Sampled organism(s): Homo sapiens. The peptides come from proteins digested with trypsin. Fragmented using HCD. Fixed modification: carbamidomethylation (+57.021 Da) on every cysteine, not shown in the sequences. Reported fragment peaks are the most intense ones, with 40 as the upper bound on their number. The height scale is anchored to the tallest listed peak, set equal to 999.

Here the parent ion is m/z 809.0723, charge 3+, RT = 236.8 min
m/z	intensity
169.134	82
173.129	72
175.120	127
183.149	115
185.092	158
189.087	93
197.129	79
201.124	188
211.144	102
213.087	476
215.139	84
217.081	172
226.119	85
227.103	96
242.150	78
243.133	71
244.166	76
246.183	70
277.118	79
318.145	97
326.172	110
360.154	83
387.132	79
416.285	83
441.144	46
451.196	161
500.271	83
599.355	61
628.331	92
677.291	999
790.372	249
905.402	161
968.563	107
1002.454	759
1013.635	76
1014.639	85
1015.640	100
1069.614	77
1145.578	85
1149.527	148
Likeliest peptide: SELGLQSITFSIFPDIPECSGK
Probability correct: 90%
Modified residues: only the fixed ones
Matched intensity: 79%
Order taken from the database: S1-E2, L3-L5, S7-I12, P17-E18, C19-K22
Ions assigned:
ion	m/z
internal SI-CO	173.129
internal IP-CO	183.149
internal PD-CO	185.092
a2+	189.087
internal IT-H2O	197.129
internal SI	201.124
internal IP	211.144
internal PD	213.087
internal IT	215.139
b2+	217.081
internal PE	227.103
internal LQ	242.150
internal EL	243.133
internal PDI	326.172
internal FPD	360.154
internal PEC	387.132
y4+	451.196
b5+	500.271
b6+	628.331
y6+	677.291
y7+	790.372
y8+	905.402
y9+	1002.454
b11-H2O+	1145.578
y10+	1149.527